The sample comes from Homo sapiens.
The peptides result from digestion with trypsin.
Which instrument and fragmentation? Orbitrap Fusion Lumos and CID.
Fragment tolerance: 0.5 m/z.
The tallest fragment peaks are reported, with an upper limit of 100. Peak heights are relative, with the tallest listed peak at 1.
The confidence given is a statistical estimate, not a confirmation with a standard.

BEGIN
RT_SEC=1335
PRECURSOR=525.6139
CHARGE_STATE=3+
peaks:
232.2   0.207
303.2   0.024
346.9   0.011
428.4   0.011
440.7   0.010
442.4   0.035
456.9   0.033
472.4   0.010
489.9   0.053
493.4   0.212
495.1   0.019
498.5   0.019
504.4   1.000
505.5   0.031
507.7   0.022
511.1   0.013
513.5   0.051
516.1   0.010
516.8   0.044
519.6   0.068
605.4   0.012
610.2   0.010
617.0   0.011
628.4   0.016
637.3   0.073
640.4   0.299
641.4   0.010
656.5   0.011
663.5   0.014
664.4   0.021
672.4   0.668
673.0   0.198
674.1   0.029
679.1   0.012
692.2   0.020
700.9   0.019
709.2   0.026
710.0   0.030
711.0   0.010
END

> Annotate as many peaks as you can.
y2 = 232.2 | b6^2 = 442.4 | b10^2 = 672.4

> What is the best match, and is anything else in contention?
(tmt)-LAQNARPM(ox)TDGR
Conf.: 99%

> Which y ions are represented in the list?
y2.

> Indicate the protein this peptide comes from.
Protein FAM83G (FAM83G, A6ND36), residues 763 to 774.

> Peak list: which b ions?
b6 and b10.

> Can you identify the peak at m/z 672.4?
The peak at m/z 672.4 belongs to b10^2, i.e. the first 10 residues (LAQNARPMTD), charge 2+.